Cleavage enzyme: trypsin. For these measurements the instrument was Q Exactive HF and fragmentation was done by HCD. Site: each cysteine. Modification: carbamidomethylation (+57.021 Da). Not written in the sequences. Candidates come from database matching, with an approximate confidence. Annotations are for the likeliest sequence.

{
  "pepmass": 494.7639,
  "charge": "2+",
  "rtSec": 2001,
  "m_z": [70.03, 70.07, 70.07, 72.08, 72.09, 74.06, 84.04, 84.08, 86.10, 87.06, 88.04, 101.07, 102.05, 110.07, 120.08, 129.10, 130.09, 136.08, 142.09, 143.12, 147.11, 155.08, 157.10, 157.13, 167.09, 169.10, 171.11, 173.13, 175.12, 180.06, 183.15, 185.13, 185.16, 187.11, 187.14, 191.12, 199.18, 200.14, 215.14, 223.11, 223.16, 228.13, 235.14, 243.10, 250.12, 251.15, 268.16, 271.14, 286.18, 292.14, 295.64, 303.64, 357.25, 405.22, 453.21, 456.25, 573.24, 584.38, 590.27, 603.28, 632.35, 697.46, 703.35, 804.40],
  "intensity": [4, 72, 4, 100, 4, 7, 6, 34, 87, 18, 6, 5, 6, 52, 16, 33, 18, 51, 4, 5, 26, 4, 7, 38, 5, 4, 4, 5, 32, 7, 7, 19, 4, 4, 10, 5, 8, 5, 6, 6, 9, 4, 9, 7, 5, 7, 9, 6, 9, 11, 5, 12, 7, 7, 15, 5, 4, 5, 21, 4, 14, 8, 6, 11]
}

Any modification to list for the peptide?
The answer is no.

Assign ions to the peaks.
175.12 [y1]; 453.21 [y3]; 590.27 [y4]; 295.64 [y4^2]; 703.35 [y5]; 804.40 [y6]; 185.13 [b2]; 286.18 [b3]; 573.24 [y4-17]; 268.16 [b3-18]; 157.13 [a2]; 74.06 [immonium T]; 86.10 [immonium L/I]; 88.04 [immonium D]; 110.07 [immonium H]; 136.08 [immonium Y]

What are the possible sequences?
ALTLHYDR
How sure: 98%

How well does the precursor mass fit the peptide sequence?
Taking 494.7642 as the calculated m/z, the error equals -0.5 ppm.

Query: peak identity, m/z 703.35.
m/z 703.35 is identified as y5, representing the last 5 residues (LHYDR), charge 1+.

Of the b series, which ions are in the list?
b2 and b3.